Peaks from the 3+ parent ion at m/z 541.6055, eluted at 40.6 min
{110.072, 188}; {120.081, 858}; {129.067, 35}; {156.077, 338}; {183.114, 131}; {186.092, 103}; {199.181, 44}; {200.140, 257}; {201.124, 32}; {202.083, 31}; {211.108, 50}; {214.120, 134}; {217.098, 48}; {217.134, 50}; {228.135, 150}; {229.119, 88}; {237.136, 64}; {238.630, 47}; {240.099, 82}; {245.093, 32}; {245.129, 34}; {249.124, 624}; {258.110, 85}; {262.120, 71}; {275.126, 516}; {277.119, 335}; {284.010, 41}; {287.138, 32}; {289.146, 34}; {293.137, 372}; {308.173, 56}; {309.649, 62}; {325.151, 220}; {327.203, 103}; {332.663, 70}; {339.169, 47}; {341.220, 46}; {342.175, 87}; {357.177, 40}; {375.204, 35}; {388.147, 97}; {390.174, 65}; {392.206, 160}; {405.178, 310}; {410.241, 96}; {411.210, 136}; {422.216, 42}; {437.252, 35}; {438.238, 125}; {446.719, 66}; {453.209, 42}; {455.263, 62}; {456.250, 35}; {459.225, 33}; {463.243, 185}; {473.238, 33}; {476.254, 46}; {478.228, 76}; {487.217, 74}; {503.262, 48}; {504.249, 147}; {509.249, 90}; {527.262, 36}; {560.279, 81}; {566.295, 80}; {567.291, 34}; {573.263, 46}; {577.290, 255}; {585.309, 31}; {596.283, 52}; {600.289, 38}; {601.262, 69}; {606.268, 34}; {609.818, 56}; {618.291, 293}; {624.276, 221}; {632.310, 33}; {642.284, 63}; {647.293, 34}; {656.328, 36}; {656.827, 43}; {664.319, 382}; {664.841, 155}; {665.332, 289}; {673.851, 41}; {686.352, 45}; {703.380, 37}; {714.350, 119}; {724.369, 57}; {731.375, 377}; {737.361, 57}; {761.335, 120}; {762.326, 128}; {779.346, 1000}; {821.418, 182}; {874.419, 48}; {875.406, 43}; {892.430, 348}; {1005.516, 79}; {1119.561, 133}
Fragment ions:
  110.072 Imm-H
  120.081 Imm-F
  156.077 y1
  200.140 int(QV-CO)
  201.124 int(LD-CO)
  202.083 int(SN)
  214.120 int(VN)
  228.135 int(QV)
  229.119 int(LD)
  237.136 int(VH)
  240.099 int(EQ-H2O)
  249.124 a2
  258.110 int(EQ)
  275.126 y2-H2O
  277.119 b2
  289.146 y5^2
  293.137 y2
  308.173 int(AVH)
  327.203 int(VNL)
  332.663 y6^2
  339.169 int(EQV-H2O)
  341.220 int(NLL)
  357.177 int(EQV)
  388.147 int(DSNA)
  390.174 y7^2
  392.206 y3
  405.178 b3
  422.216 int(NAVH)
  446.719 y8^2
  455.263 int(QVNL)
  456.250 int(NLLD)
  463.243 y4
  476.254 a4
  487.217 b4-NH3
  503.262 y9^2
  504.249 b4
  560.279 y10^2
  577.290 y5
  601.262 b5-NH3
  609.818 y11^2
  618.291 b5
  647.293 y6-NH3
  664.319 y6
  664.841 y12-H2O^2
  665.332 y12-NH3^2
  673.851 y12^2
  703.380 a6
  714.350 b6-NH3
  731.375 b6
  761.335 y7-H2O
  762.326 y7-NH3
  779.346 y7
  874.419 y8-H2O
  875.406 y8-NH3
  892.430 y8
  1005.516 y9
  1119.561 y10
Likeliest peptide: FEQVNLLDSNAVHH
Match confidence: 0.99
Precursor error: +6.0 ppm
Explained intensity: 78%
Backbone bonds with an ion: 12 of 13
Source protein: Methionine adenosyltransferase 2 subunit beta (MAT2B, Q9NZL9)
Protein positions: 67-80
Species: Homo sapiens
Order taken from the database: F1-E2

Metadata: Species sampled: Homo sapiens. Dissociation method: HCD.